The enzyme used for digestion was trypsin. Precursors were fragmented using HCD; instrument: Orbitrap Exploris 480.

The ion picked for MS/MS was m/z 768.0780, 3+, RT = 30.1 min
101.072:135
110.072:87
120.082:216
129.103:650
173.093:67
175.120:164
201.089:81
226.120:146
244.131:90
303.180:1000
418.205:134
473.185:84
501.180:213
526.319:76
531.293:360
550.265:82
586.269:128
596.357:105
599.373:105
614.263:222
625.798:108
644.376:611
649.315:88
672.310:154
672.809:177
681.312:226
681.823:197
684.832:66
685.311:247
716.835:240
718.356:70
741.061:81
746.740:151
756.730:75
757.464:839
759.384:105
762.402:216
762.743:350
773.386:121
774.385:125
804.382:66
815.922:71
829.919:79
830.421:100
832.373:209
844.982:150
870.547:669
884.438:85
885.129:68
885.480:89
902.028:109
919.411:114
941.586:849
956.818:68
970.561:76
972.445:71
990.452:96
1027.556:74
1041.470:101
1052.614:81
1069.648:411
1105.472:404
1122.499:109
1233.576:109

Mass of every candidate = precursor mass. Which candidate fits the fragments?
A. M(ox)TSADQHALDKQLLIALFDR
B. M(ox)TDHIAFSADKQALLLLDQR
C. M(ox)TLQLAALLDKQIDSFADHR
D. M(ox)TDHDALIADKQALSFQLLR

Best fit: B
b and y ions matched in the spectrum: 2 for A, 23 for B, 2 for C and 3 for D.

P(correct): 0.90
Annotated peaks: 101.07 [imm Q], 110.07 [imm H], 120.08 [imm F], 175.12 [y1], 244.13 [internal-DK], 303.18 [y2], 418.21 [y3], 473.19 [a4], 501.18 [b4], 526.32 [y9-18(2+)], 531.29 [y4], 550.27 [b5-64], 586.27 [a5], 599.37 [y10(2+)], 614.26 [b5], 644.38 [y5], 672.31 [b12-18(2+)], 672.81 [b12-17(2+)], 681.31 [b12(2+)], 685.31 [b6], 716.84 [b13(2+)], 746.74 [p-64(3+)], 757.46 [y6], 762.40 [p-17(3+)], 762.74 [p-17(3+) isotope], 773.39 [b14(2+)], 804.38 [a7], 829.92 [b15(2+)], 830.42 [b15(2+) isotope], 832.37 [b7], 844.98 [y15(2+)], 870.55 [y7], 919.41 [b8], 941.59 [y8], 972.45 [b9-18], 990.45 [b9], 1027.56 [y18(2+)], 1041.47 [b10-64], 1052.61 [y9-17], 1069.65 [y9], 1105.47 [b10], 1233.58 [b11]